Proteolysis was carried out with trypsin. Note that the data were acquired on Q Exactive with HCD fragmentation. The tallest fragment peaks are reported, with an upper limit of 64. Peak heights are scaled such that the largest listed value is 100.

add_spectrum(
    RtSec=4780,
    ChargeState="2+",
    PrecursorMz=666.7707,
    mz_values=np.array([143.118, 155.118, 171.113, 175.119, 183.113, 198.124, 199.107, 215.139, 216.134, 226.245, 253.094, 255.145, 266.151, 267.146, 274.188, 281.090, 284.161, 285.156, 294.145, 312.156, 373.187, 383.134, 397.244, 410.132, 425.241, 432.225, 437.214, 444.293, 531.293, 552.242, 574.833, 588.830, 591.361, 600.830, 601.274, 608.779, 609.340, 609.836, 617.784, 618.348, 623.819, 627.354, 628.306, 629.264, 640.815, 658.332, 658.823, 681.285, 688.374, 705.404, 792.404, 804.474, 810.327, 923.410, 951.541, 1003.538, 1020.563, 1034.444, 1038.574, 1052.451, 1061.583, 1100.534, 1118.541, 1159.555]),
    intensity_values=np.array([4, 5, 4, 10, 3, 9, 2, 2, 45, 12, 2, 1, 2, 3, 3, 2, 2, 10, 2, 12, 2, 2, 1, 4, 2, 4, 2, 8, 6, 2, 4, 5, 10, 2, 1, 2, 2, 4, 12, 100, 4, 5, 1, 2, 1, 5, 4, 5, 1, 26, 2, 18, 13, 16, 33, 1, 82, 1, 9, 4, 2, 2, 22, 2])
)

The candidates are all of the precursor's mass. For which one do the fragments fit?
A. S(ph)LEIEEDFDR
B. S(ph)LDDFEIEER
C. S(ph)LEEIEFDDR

Best fit: A
Matched b and y fragment ions: 9 for A, 3 for B and 7 for C.

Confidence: 99%
Interpreted peaks: y1 = 175.119 | b2-H3PO4 = 183.113 | a2 = 253.094 | b2 = 281.090 | b3-H3PO4 = 312.156 | b3 = 410.132 | b4-H3PO4 = 425.241 | y3 = 437.214 | y4 = 552.242 | prec-H3PO4++ = 617.784 | y5 = 681.285 | y6 = 810.327 | y7 = 923.410 | y8-H2O = 1034.444 | y8 = 1052.451